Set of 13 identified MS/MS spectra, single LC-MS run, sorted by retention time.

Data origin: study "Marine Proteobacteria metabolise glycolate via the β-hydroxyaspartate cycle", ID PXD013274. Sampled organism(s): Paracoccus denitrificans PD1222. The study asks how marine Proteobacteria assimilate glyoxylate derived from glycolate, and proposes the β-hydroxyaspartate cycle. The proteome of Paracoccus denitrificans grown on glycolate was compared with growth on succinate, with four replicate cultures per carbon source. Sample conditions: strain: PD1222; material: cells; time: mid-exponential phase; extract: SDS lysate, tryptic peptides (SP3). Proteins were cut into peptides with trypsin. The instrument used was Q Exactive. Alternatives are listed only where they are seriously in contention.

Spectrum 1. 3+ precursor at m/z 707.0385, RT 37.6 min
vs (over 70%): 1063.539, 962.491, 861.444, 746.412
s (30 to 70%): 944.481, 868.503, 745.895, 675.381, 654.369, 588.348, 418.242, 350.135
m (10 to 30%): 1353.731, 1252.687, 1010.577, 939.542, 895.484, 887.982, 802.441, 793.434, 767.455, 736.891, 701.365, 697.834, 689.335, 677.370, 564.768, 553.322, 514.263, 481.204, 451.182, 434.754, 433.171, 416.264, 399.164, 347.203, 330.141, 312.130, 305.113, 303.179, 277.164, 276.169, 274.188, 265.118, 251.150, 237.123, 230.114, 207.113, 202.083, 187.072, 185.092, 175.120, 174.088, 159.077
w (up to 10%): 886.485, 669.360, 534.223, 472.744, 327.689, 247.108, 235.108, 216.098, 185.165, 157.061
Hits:
* NSQSVIHTGGQAATLTHLQR - secure
Mods: none | Cleavages seen: 15 of 19 | Protein: Sulfate adenylyltransferase subunit 2 (cysD, A1BAB5)
Peak identities:
175.12: y1
303.18: y2
416.26: y3
553.32: y4
277.16: y4²⁺
654.37: y5
327.69: y5²⁺
767.46: y6
868.50: y7
434.75: y7²⁺
939.54: y8
1010.58: y9
1252.69: y12
1353.73: y13
677.37: y13²⁺
745.90: y14²⁺
802.44: y15²⁺
895.48: y17²⁺
202.08: b2
330.14: b3
736.89: y14-H2O²⁺
793.43: y15-H2O²⁺
886.49: y17-H2O²⁺
312.13: b3-H2O
399.16: b4-H2O
174.09: a2
701.37: precursor-NH3³⁺
216.10: int. TGG

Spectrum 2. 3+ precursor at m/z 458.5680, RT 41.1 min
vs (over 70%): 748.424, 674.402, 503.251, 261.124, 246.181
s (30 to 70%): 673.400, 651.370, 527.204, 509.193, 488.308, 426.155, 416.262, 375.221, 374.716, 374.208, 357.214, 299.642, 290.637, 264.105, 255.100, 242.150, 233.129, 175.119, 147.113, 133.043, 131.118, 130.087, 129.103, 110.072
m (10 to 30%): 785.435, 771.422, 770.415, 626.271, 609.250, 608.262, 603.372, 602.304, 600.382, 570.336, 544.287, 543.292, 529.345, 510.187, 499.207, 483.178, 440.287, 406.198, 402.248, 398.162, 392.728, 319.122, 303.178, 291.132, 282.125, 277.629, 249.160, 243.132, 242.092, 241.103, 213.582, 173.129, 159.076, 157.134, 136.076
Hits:
* C(cam)GAHTVPYIEVK - secure
Mods: carbamidomethylation on C1 | Cleavages seen: 8 of 11 | Protein: Iron-regulated ABC transporter membrane component SufB (Pden_3964, A1B936)
Peak identities:
147.11: y1
246.18: y2
375.22: y3
488.31: y4
651.37: y5
748.42: y6
374.72: y6²⁺
426.16: b4
213.58: b4²⁺
527.20: b5
264.11: b5²⁺
626.27: b6
129.10: y1-H2O
130.09: y1-NH3
357.21: y3-H2O
509.19: b5-H2O
255.10: b5-H2O²⁺
608.26: b6-H2O
133.04: a1
398.16: a4
499.21: a5
233.13: int. PY-CO
243.13: int. IE
261.12: int. PY
374.21: int. PYI
406.20: int. YIE
503.25: int. PYIE
110.07: imm H
136.08: imm Y

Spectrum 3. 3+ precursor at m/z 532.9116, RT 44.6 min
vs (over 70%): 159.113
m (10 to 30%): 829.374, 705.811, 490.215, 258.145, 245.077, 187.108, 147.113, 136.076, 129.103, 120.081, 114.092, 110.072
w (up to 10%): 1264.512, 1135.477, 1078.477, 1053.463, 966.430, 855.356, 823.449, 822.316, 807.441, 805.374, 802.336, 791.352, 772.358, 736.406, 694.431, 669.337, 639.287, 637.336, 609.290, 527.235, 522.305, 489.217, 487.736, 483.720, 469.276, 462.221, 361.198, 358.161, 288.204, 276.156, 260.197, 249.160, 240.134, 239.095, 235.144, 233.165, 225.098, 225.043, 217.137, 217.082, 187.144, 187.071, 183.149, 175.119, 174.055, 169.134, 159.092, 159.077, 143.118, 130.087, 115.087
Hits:
* SVDELSHGYFGEEK - secure
Mods: none | Cleavages seen: 9 of 13 | Protein: Isocitrate lyase (Pden_1363, A1B1S0)
Peak identities:
147.11: y1
276.16: y2
462.22: y4
609.29: y5
772.36: y6
829.37: y7
966.43: y8
483.72: y8²⁺
1053.46: y9
527.24: y9²⁺
705.81: y12²⁺
187.11: b2
129.10: y1-H2O
130.09: y1-NH3
258.15: y2-H2O
639.29: y11-H2O²⁺
159.11: a2
159.08: int. GE-CO
187.07: int. GE
217.08: int. DE-CO
225.10: int. SH
245.08: int. DE
358.16: int. DEL
110.07: imm H
120.08: imm F
136.08: imm Y

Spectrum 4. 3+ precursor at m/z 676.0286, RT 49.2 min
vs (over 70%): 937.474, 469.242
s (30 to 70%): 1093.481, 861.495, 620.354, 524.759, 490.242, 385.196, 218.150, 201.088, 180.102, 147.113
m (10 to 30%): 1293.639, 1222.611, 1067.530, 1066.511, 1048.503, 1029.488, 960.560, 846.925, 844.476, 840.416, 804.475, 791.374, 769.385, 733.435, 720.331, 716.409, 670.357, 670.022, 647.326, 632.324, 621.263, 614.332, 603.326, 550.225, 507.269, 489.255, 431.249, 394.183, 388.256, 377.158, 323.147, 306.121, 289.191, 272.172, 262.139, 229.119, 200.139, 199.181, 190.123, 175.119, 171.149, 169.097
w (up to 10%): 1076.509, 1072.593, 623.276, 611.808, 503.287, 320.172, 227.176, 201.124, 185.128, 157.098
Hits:
* QGHALILAGVEPAHEDAVAK - secure
Mods: none | Cleavages seen: 17 of 19 | Protein: SseB protein N-terminal domain-containing protein (Pden_1237, A1B1E8)
Peak identities:
147.11: y1
218.15: y2
388.26: y4
503.29: y5
632.32: y6
769.39: y7
385.20: y7²⁺
840.42: y8
937.47: y9
469.24: y9²⁺
1066.51: y10
1222.61: y12
611.81: y12²⁺
1293.64: y13
647.33: y13²⁺
614.33: y18³⁺
323.15: b3
394.18: b4
507.27: b5
620.35: b6
733.44: b7
804.48: b8
861.50: b9
431.25: b9²⁺
960.56: b10
200.14: y2-H2O
201.12: y2-NH3
1048.50: y10-H2O
524.76: y10-H2O²⁺
306.12: b3-NH3
377.16: b4-NH3
489.26: b5-H2O
490.24: b5-NH3
603.33: b6-NH3
716.41: b7-NH3
844.48: b9-NH3
846.93: b17-NH3²⁺
670.02: precursor-H2O³⁺
670.36: precursor-NH3³⁺
157.10: int. GV
169.10: int. PA
185.13: int. AL
199.18: int. LI-CO
227.18: int. LI
229.12: int. VE
550.23: int. PAHED
621.26: int. PAHEDA

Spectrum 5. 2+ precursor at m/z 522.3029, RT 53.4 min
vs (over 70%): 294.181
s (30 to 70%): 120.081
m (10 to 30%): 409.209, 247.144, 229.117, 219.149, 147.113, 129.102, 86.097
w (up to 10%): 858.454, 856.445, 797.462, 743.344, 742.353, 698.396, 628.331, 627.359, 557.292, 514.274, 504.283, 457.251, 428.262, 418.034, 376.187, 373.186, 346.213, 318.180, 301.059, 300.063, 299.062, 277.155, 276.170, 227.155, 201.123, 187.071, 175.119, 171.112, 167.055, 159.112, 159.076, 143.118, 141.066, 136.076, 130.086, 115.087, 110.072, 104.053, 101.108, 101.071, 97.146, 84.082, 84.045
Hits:
* VFVALGPANR - secure
Mods: none | Cleavages seen: 6 of 9 | Protein: 40-residue YVTN family beta-propeller repeat protein (Pden_0027, A1AY00)
Peak identities:
175.12: y1
457.25: y4
514.27: y5
627.36: y6
698.40: y7
797.46: y8
247.14: b2
346.21: b3
219.15: a2
318.18: int. FVA
86.10: imm L/I
120.08: imm F

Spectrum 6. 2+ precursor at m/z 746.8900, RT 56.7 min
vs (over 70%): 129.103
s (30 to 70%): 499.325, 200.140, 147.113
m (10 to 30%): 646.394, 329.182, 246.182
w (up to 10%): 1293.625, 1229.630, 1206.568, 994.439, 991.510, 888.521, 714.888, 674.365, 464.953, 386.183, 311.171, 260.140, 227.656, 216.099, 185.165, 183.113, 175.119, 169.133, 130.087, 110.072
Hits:
* AKEEM(ox)LEFPGVVK - secure
Mods: oxidation on M5 | Cleavages seen: 7 of 12 | Protein: Translation initiation factor IF-1 (infA, A1B2Z3)
Peak identities:
147.11: y1
246.18: y2
499.33: y5
646.39: y6
888.52: y8
200.14: b2
329.18: b3
129.10: y1-H2O
130.09: y1-NH3
183.11: b2-NH3
311.17: b3-H2O
714.89: precursor-CH4SO²⁺

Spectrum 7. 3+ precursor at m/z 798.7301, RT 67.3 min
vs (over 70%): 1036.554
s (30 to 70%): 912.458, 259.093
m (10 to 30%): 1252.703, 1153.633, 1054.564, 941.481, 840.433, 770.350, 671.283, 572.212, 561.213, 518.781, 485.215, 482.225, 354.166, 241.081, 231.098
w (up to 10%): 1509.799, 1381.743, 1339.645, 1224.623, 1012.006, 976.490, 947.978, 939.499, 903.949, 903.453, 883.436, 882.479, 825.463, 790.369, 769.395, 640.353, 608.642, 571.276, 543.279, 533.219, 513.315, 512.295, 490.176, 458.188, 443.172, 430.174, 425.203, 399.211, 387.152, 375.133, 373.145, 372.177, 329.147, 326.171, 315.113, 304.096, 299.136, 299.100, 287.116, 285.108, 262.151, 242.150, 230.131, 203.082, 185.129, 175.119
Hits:
* EEIAGAPGC(cam)QEVVITAEQLHSR - secure
Mods: carbamidomethylation on C9 | Cleavages seen: 18 of 21 | Protein: Sulfotransferase domain-containing protein (Pden_5028, A1BC44)
Peak identities:
175.12: y1
262.15: y2
399.21: y3
512.30: y4
640.35: y5
769.40: y6
840.43: y7
941.48: y8
1054.56: y9
1153.63: y10
1252.70: y11
1381.74: y12
1509.80: y13
912.46: y16²⁺
947.98: y17²⁺
976.49: y18²⁺
1012.01: y19²⁺
259.09: b2
372.18: b3
571.28: b6
1036.55: y9-H2O
518.78: y9-H2O²⁺
903.45: y16-H2O²⁺
903.95: y16-NH3²⁺
241.08: b2-H2O
354.17: b3-H2O
425.20: b4-H2O
482.23: b5-H2O
231.10: a2
543.28: a6
185.13: int. IA
242.15: int. QL
315.11: int. PGC(cam)
329.15: int. AEQ
443.17: int. PGC(cam)Q
572.21: int. PGC(cam)QE
671.28: int. PGC(cam)QEV
Probable second peptide in the scan: WADGMPGGPTNPLGAR/2 at m/z 798.88, with b4 430.17, y5 513.32, b5 561.21, y8 825.46, y9 882.48, y10 939.50, y13 1224.62, y14 1339.65

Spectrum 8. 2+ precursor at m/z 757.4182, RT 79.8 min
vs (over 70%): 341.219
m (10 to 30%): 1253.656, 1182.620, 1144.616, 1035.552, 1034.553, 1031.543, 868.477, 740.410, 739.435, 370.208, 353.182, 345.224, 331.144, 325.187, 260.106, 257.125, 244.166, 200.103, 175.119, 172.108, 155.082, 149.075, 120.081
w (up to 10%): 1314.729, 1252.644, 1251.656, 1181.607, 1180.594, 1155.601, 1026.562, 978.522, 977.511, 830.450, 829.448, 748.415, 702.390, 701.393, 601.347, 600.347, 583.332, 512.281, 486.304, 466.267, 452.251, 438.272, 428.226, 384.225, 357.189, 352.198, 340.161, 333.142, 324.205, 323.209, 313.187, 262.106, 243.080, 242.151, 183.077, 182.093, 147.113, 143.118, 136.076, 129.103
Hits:
* QAGLIYEGVLEPPK - secure
Mods: none | Cleavages seen: 9 of 13 | Protein: Arginine--tRNA ligase (argS, A1B373)
Peak identities:
147.11: y1
244.17: y2
341.22: y3
739.44: y7
868.48: y8
1031.54: y9
1144.62: y10
1314.73: y12
200.10: b2
257.13: b3
370.21: b4
129.10: y1-H2O
323.21: y3-H2O
452.25: y4-H2O
182.09: b2-H2O
183.08: b2-NH3
352.20: b4-H2O
353.18: b4-NH3
466.27: b5-NH3
1026.56: b10-H2O
1155.60: b11-H2O
172.11: a2
748.42: precursor-H2O²⁺
242.15: int. AGL
136.08: imm Y
Probable second peptide in the scan: MQAFGFQTNPLTR/2 at m/z 755.88, with y1 175.12, b2 260.11, b3 331.14, y4 486.30, y5 600.35, y6 701.39, y7 829.45, y11 1251.66

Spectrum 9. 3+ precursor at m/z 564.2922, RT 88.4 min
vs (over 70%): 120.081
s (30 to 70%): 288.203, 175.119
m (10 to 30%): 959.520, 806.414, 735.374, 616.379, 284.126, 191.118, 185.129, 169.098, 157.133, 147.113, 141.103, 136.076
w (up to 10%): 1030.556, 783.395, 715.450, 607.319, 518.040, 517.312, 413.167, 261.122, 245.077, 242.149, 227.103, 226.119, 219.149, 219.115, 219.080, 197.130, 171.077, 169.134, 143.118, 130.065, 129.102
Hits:
* ALEMAGALQAQGFDIR - probable
Mods: none | Cleavages seen: 6 of 15 | Protein: 8-amino-7-oxononanoate synthase (Pden_2917, A1B657)
Peak identities:
175.12: y1
288.20: y2
607.32: y5
735.37: y6
806.41: y7
185.13: b2
157.13: a2
242.15: int. LQ
120.08: imm F

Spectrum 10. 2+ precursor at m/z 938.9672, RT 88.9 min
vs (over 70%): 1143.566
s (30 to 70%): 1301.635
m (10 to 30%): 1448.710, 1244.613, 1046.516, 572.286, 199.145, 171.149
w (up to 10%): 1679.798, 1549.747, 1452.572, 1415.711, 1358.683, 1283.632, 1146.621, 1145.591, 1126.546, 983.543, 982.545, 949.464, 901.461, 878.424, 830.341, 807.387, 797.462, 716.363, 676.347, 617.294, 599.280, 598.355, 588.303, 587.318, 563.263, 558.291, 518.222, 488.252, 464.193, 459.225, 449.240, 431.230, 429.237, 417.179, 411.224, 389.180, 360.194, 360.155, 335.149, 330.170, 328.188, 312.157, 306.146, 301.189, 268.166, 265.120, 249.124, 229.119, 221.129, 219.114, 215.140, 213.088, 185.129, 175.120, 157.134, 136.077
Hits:
* VVETFGTPPAAMLVEC(cam)R - secure
Mods: carbamidomethylation on C16 | Cleavages seen: 15 of 16 | Protein: Ribosomal large subunit pseudouridine synthase D (Pden_2215, A1B463)
Peak identities:
175.12: y1
335.15: y2
464.19: y3
563.26: y4
676.35: y5
807.39: y6
878.42: y7
949.46: y8
1046.52: y9
1143.57: y10
572.29: y10²⁺
1244.61: y11
1301.64: y12
1448.71: y13
1549.75: y14
199.15: b2
328.19: b3
429.24: b4
1126.55: y10-NH3
1283.63: y12-H2O
411.22: b4-H2O
558.29: b5-H2O
716.36: b7-H2O
171.15: a2
221.13: int. TF-CO
229.12: int. VE
249.12: int. TF
306.15: int. TFG
312.16: int. VET-H2O
330.17: int. VET

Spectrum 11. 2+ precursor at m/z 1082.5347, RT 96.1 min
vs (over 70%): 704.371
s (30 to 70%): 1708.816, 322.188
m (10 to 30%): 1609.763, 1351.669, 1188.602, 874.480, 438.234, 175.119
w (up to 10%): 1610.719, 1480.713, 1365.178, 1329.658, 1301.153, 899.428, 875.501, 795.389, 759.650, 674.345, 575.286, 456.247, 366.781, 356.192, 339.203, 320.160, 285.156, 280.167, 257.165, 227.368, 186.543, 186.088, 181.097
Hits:
* GTPTVVEEYGEQGIPGLDFR - probable
Mods: none | Cleavages seen: 9 of 19 | Protein: Putative helicase/exonuclease (Pden_2795, A1B5T5)
Peak identities:
175.12: y1
322.19: y2
704.37: y6
874.48: y8
1188.60: y11
1351.67: y12
1480.71: y13
1609.76: y14
1708.82: y15
456.25: b5
438.23: b5-H2O
795.39: b8-H2O
186.09: int. QG

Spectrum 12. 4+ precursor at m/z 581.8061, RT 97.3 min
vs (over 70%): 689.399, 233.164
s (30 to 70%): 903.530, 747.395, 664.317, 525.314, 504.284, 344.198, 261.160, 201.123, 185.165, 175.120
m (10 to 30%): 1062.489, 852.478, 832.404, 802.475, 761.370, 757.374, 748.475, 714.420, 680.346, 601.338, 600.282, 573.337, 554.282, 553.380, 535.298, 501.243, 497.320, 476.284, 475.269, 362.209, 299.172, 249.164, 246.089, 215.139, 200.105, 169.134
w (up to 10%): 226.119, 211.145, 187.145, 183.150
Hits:
* KFDLPLAQVIHTEAPYYYR - secure
Mods: none | Cleavages seen: 10 of 18 | Protein: Aminotransferase (Pden_0290, A1AYR0)
Peak identities:
175.12: y1
501.24: y3
664.32: y4
761.37: y5
832.40: y6
1062.49: y8
600.28: y9²⁺
504.28: b4
601.34: b5
714.42: b6
299.17: int. AQV

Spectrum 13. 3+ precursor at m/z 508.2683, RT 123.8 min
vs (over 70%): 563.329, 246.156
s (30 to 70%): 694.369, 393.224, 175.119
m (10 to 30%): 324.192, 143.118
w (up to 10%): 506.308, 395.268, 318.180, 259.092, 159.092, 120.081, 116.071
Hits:
* STEEVLGLMGIFAR - probable
Mods: none | Cleavages seen: 6 of 13 | Protein: Isoprenyl transferase (Pden_3995, A1B967)
Peak identities:
175.12: y1
246.16: y2
393.22: y3
506.31: y4
563.33: y5
694.37: y6
259.09: int. EE
318.18: int. GIF
120.08: imm F